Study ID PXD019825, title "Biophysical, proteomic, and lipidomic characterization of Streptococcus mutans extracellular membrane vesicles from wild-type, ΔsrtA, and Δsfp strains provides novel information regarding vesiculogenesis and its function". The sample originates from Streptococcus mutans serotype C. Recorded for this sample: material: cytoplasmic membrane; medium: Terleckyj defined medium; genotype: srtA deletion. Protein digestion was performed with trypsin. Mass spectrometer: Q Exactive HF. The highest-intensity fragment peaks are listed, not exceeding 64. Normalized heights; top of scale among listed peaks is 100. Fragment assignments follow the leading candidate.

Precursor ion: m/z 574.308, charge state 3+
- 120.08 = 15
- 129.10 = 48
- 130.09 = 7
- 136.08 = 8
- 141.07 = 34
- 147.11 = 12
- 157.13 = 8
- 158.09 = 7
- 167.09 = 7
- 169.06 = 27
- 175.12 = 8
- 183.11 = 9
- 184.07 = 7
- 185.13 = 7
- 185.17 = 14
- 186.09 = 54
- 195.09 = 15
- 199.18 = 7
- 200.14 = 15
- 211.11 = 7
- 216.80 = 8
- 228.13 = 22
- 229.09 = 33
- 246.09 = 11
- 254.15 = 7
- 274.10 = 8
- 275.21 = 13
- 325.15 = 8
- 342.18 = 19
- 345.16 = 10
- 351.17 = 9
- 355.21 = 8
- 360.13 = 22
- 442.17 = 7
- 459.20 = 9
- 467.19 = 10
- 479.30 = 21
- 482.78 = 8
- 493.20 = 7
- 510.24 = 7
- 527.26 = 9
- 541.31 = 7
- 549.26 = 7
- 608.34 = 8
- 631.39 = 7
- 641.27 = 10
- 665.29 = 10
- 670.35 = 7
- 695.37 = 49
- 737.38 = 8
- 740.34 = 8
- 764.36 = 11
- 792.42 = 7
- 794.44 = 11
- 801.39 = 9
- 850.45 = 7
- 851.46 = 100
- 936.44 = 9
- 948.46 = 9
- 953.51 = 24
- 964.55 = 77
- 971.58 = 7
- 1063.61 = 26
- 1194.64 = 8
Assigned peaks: 147.11 [y1] | 275.21 [y2] | 479.30 [y4] | 608.34 [y5] | 695.37 [y6] | 794.44 [y7] | 851.46 [y8] | 964.55 [y9] | 482.78 [y9++] | 1063.61 [y10] | 1194.64 [y11] | 186.09 [b2] | 527.26 [b5] | 129.10 [y1-H2O] | 130.09 [y1-NH3] | 169.06 [b2-NH3] | 510.24 [b5-NH3] | 641.27 [b6-NH3] | 740.34 [b7-NH3] | 158.09 [a2] | 200.14 [NL-CO internal] | 228.13 [NL internal] | 229.09 [NN internal] | 246.09 [NM internal] | 274.10 [SEG internal] | 342.18 [NLN internal] | 345.16 [NMV internal] | 360.13 [NNM internal] | 459.20 [NNMV internal] | 120.08 [imm F]
ID: ANLNNMVIGVSEGFKK (confident, 99%)
Mods: none; Monoisotopic mass: 1719.8978 Da; Share of listed intensity explained: 67%; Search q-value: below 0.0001; Precursor neutral mass: 1719.902 Da; Residues whose order the peaks leave open: A1-N2, L3-N5, G13-F14
Probable second peptide in the scan: TPHEEAVLNNIQFMESVHAK [z=4] - 355.21 [y3] | 541.31 [y5] | 665.29 [b6] | 670.35 [y6] | 764.36 [b7] | 801.39 [y7] | 948.46 [y8]